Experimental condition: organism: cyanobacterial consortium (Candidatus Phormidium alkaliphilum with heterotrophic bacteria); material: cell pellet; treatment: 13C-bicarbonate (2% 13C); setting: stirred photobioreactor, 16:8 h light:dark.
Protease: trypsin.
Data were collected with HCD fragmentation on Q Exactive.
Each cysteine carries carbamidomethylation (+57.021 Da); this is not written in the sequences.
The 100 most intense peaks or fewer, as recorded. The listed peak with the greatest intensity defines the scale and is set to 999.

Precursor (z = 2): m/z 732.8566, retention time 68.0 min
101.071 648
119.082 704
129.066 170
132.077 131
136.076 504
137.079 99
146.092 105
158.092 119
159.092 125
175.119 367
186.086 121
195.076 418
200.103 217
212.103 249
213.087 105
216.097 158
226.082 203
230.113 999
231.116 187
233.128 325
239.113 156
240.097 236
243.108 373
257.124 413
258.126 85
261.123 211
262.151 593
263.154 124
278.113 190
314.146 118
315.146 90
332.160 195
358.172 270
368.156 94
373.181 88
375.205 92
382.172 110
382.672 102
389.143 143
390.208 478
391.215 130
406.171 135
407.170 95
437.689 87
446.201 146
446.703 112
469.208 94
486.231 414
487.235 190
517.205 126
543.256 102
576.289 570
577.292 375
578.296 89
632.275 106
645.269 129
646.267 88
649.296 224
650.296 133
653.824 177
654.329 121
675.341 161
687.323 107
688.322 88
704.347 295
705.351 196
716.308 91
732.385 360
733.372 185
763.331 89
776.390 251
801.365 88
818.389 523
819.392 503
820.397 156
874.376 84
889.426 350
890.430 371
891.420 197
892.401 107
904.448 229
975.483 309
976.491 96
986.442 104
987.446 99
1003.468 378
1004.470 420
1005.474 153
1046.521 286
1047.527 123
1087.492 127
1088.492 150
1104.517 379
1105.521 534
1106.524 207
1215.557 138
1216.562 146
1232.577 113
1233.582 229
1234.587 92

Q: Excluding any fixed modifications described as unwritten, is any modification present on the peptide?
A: No modifications to list.

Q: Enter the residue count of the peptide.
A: Peptide length = 15 residues.

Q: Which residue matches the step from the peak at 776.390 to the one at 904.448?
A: The spacing comes out at 128.058. That corresponds to glutamine (Q), residue mass 128.059.

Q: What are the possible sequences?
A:
- GTPYAAQTAAESAAR: confident, 99%

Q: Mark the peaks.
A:
101.071 imm. Q
136.076 imm. Y
137.079 imm. Y+i
158.092 y1-17
175.119 y1
543.256 b6-18
653.824 y13^2
654.329 y13^2+i
675.341 y7
704.347 y14^2
776.390 y8
904.448 y9
975.483 y10
976.491 y10+i
1046.521 y11
1047.527 y11+i

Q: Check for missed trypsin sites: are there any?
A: None were missed.